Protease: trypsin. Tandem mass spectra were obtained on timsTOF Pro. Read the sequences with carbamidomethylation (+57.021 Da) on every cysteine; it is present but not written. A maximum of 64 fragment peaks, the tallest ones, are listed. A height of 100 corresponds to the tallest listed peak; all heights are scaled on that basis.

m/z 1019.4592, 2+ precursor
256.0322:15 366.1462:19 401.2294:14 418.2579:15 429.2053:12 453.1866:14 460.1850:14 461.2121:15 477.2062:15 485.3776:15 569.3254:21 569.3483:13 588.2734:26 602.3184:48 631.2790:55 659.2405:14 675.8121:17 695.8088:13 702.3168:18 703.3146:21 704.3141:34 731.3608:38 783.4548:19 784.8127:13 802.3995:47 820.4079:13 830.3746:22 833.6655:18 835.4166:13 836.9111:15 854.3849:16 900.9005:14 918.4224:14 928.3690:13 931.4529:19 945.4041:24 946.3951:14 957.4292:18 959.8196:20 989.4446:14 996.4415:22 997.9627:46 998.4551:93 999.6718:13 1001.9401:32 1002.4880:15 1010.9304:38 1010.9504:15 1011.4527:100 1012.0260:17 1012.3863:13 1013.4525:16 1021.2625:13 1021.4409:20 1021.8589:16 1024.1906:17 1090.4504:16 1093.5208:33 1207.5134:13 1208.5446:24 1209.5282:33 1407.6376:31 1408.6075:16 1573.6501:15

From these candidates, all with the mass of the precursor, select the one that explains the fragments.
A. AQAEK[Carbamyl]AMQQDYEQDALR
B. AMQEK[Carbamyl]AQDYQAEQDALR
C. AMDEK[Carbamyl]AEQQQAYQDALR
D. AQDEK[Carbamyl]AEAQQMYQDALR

B = AMQEK[Carbamyl]AQDYQAEQDALR. Matched ions (b and y): 2 for A, 13 for B, 3 for C and 1 for D.

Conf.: 90%
Fragment ions: QEK[Carbamyl] internal at 429.2053 | b4 at 460.1850 | y5 at 602.3184 | b5 at 631.2790 | y12-NH3++ at 695.8088 | b6 at 702.3168 | y6 at 731.3608 | y7 at 802.3995 | b7 at 830.3746 | y14++ at 854.3849 | y15++ at 918.4224 | b8-NH3 at 928.3690 | b8 at 945.4041 | precursor-NH3++ at 1010.9504 | b9-H2O at 1090.4504 | y9 at 1093.5208 | y10 at 1208.5446 | y12 at 1407.6376